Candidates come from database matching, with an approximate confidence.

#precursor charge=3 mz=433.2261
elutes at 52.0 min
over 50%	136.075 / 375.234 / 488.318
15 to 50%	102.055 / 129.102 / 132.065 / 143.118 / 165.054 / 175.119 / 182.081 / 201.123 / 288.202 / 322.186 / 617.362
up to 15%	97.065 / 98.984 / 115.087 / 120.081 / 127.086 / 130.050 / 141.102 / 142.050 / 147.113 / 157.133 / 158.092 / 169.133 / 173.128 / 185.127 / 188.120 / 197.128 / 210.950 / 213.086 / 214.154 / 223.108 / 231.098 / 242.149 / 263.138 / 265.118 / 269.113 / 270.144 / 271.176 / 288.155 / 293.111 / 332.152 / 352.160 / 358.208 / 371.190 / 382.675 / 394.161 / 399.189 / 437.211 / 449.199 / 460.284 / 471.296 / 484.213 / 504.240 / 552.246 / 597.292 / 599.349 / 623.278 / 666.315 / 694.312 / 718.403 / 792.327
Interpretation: TK(cm)YETELSLR
Reliability: 70%
Other contenders: other - 30%
Fragment annotation:
ion	m/z
y3	375.23
y4	488.32
Imm-Y	136.08
y1	175.12
Imm-E	102.06
y2	288.20
y5	617.36
int LS	201.12
y5-18	599.35
int LS-28	173.13
b2	288.16
int YE	293.11
y6	718.40
int YE-28	265.12
y1-17	158.09
int ET-18	213.09
int ET	231.10
y2-17	271.18
y3-17	358.21
b2-18	270.14
y3^2	188.12
int YET	394.16
y4-17	471.30
b5-18^2	332.15

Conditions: The sample was prepared from Homo sapiens. Proteins were proteolysed with trypsin. Note that the data were acquired on Q Exactive with HCD fragmentation.